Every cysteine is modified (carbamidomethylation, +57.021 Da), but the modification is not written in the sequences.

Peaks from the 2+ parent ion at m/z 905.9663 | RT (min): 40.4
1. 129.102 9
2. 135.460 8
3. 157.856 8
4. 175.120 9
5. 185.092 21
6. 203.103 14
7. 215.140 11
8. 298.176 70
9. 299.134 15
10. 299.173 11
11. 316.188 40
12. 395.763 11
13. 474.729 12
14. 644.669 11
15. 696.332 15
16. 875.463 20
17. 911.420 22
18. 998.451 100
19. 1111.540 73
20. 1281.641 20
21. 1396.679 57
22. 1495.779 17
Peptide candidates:
- TTLVDGLLSQSGTFSER (very high)
Mods: none | Molecular formula: C77H127N21O29 | Calculated mass: 1809.9109 Da | Error: +4.0 ppm | Cleavages seen: 9 of 16 | Organism: Helicobacter pylori | Precursor neutral mass: 1809.918 Da
Assigned peaks: y1+ = 175.12 | b2-H2O+ = 185.09 | b2+ = 203.10 | int TL = 215.14 | b3-H2O+ = 298.18 | b3+ = 316.19 | y6+ = 696.33 | y8+ = 911.42 | y9+ = 998.45 | y10+ = 1111.54 | y12+ = 1281.64 | y13+ = 1396.68

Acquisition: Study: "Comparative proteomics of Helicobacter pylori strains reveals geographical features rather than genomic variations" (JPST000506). Recorded for this sample: organism: Helicobacter pylori. The peptides result from digestion with trypsin.